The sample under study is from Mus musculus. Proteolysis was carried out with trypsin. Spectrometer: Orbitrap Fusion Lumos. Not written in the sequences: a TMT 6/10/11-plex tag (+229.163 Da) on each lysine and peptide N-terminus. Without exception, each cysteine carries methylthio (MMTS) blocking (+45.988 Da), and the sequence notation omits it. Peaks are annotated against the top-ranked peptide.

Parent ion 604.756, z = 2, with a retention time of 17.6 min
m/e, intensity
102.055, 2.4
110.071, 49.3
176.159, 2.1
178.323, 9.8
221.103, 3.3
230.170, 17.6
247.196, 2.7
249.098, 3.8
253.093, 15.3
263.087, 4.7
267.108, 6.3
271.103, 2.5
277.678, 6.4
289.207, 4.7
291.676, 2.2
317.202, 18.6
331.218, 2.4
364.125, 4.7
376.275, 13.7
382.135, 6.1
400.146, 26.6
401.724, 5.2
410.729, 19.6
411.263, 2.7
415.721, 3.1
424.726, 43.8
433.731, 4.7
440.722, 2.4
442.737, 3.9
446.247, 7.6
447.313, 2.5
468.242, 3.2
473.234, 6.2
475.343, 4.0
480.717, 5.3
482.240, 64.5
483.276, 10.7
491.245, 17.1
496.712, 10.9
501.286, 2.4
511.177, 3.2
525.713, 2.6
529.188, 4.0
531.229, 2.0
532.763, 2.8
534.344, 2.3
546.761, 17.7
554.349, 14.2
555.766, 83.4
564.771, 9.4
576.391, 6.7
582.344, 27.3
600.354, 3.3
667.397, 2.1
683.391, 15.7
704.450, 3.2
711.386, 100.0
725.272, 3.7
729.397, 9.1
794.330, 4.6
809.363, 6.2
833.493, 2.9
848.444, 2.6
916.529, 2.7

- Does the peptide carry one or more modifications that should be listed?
  Yes, list phosphorylation on S3.

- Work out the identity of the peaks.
  y2 at 263.087 | y3 at 400.146 | y4 at 529.188 | b1 at 317.202 | b5 at 809.363 | b7 2+ at 531.229 | y3-H2O at 382.135 | y4-H2O at 511.177 | y7-H3PO4 at 794.330 | b3-H3PO4 at 483.276 | b4-H3PO4 at 582.344 | b5-H3PO4 at 711.386 | b6-H3PO4 at 848.444 | b6-H3PO4 2+ at 424.726 | b7-H3PO4 2+ at 482.240 | a1 at 289.207 | p-H3PO4 2+ at 555.766 | int. EH-H2O at 249.098 | int. HD at 253.093 | int. EH at 267.108 | int. PS[Phospho]V at 364.125 | immonium E at 102.055 | immonium H at 110.071 | tag ion at 230.170

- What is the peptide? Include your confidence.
  SPS[Phospho]VEHDE, probability 0.95

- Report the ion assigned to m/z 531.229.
  The signal at m/z 531.229 corresponds to b7 2+, namely the first 7 residues (SPSVEHD), charge 2+.

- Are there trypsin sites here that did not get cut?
  Missed sites: 0.

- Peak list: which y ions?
  y2, y3 and y4.